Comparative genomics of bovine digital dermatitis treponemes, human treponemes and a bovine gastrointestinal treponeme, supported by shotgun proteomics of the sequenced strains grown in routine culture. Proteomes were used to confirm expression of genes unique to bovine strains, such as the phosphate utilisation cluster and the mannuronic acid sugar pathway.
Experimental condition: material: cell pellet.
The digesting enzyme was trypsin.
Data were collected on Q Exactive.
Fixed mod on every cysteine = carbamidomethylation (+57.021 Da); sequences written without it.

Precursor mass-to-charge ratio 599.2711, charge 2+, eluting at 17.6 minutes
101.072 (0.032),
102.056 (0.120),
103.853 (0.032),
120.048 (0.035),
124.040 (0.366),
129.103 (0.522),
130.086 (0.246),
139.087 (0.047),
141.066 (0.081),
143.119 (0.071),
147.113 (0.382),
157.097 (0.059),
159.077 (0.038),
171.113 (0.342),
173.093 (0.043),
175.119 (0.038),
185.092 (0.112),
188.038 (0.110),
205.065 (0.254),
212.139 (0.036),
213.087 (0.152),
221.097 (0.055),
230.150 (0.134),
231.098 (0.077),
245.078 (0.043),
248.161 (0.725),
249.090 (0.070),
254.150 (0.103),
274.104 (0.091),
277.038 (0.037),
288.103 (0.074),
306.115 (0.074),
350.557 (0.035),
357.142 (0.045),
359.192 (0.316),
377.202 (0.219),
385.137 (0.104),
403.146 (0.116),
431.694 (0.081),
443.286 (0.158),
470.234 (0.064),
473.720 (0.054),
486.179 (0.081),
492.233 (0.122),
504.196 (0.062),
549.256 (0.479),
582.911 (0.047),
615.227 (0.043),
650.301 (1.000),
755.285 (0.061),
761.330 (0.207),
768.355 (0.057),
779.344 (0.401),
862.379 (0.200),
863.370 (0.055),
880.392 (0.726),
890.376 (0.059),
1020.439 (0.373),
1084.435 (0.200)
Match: LGM[Oxidation]TETGDETK (prob. 0.99)
Modifications: oxidation on M3
Theoretical neutral mass: 1196.5231 Da
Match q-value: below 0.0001
Observed mass: 1196.528 Da
Peak assignments:
imm. E	102.056
y1-H2O	129.103
y1-NH3	130.086
internal TG-H2O	141.066
a2	143.119
y1	147.113
internal TG	159.077
b2	171.113
internal GM[Oxidation]	205.065
internal TE-H2O	213.087
internal M[Oxidation]T-CO	221.097
y2-H2O	230.150
internal TE	231.098
internal DE	245.078
y2	248.161
internal M[Oxidation]T	249.090
b3-CH4SO	254.150
internal TGD	274.104
internal GM[Oxidation]T-H2O	288.103
internal GM[Oxidation]T	306.115
y3-H2O	359.192
y3	377.202
internal ETGD	403.146
y8-H2O²⁺	431.694
y4	492.233
y5	549.256
y6	650.301
y7-H2O	761.330
y7	779.344
y8-H2O	862.379
y8-NH3	863.370
y8	880.392